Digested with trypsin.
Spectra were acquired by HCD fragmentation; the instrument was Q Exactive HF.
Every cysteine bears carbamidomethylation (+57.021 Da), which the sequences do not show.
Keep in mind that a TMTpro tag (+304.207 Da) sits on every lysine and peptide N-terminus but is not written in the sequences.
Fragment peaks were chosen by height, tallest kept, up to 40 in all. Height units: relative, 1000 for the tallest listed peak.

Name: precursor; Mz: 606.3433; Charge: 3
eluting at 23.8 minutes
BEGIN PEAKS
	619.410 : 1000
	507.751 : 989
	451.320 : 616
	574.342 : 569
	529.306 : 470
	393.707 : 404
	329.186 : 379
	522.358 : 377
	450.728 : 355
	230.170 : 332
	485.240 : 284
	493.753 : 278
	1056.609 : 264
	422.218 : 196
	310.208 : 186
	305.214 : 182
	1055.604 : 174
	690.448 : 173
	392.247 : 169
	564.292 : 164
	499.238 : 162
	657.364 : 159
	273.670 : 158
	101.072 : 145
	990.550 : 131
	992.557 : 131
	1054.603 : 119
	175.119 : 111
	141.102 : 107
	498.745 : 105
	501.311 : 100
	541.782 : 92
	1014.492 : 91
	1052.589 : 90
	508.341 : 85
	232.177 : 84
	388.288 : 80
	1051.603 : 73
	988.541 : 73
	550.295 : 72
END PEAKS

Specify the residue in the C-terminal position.
Lysine, i.e. K.

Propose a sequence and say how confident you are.
SHQEGGNLAPAK
Certainty: 0.99
Not ruled out: none

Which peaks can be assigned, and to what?
imm(Q) 101.072 | cleaved tag 305.214 | y3++ 310.208 | b3++ 329.186 | b1 392.247 | b4++ 393.707 | b5++ 422.218 | b6++ 450.728 | y1 451.320 | b7-H2O++ 498.745 | b7-NH3++ 499.238 | a2 501.311 | b7++ 507.751 | y2 522.358 | b2 529.306 | b8++ 564.292 | y3 619.410 | b3 657.364 | y4 690.448 | b7 1014.492

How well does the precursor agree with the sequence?
The theoretical value, m/z 606.3436, yields a relative error of -0.4 ppm.

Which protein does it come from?
Protein transport protein SEC16A homolog (MAG5, Q9FGK9), residues 941 to 952 (other genes whose proteins hold it: 3).

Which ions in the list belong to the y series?
y1, y2, y3 and y4.

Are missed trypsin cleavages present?
Zero missed sites.